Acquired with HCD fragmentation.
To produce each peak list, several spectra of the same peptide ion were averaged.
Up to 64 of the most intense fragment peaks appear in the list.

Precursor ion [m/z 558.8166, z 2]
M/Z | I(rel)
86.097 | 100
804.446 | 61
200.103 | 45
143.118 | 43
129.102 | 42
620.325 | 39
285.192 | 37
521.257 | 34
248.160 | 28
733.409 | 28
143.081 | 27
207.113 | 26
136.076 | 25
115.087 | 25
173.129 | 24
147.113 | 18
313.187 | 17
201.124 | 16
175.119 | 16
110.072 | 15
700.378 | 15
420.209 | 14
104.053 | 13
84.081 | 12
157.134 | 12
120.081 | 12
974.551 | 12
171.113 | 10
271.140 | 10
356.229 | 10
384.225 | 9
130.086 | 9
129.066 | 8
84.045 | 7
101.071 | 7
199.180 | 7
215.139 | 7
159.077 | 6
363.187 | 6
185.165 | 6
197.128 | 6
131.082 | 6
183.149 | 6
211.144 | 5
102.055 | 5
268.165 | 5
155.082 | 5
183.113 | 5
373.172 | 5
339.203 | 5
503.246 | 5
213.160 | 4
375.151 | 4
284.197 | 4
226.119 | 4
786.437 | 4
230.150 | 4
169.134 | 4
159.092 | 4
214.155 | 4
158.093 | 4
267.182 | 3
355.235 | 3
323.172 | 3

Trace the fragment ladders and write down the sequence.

For precursor m/z 558.8166 and charge 2+: neutral mass 1115.619 Da.

y series, read from the C-terminus, beginning at water plus a proton (19.018):
y1 147.113: +128.095 = K
y2 248.160: +101.047 = T
y3 363.187: +115.027 = D
y4 420.209: +57.022 = G
y5 521.257: +101.048 = T
y6 620.325: +99.068 = V
y7 733.409: +113.084 = L/I
y8 804.446: +71.037 = A
y10 974.551: +170.105 = a mass that would fit A + V, or G + L/I
Last y -> MH+ (whole peptide): 142.07 = maybe A + A

Reading from the N-terminal end, the b series starts at a proton (1.007):
b2 143.081: +142.074 = maybe A + A
b3 200.103: +57.022 = G
b4 313.187: +113.084 = L/I
b5 384.225: +71.038 = A

Partial sequence: <142.074>GLALVTGDTK. Any L could be I.

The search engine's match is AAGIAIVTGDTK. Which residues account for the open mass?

- AA: calculated 142.074, observed 142.074
Calculated mass 1115.619 Da; observed 1115.619 Da.

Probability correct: 99%
Annotated peaks:
imm. L/I	86.097
y8	804.446
b3	200.103
int(GI-CO)	143.118
y1-H2O	129.102
y6	620.325
a4	285.192
y5	521.257
y2	248.160
y7	733.409
b2	143.081
a2	115.087
int(VT-CO)	173.129
y1	147.113
b4	313.187
int(VT)	201.124
y4	420.209
imm. K-NH3	84.081
y10	974.551
int(GI)	171.113
a5	356.229
b5	384.225
y1-NH3	130.086
int(AG)	129.066
int(AG-CO)	101.071
int(TG)	159.077
y3	363.187
int(IV-CO)	185.165
int(TG-CO)	131.082
int(VT-H2O)	183.113
int(VTGD)	373.172
y5-H2O	503.246
int(IV)	213.160
int(TGDT)	375.151
int(AIV)	284.197
y8-H2O	786.437
y2-H2O	230.150
int(GIAI)	355.235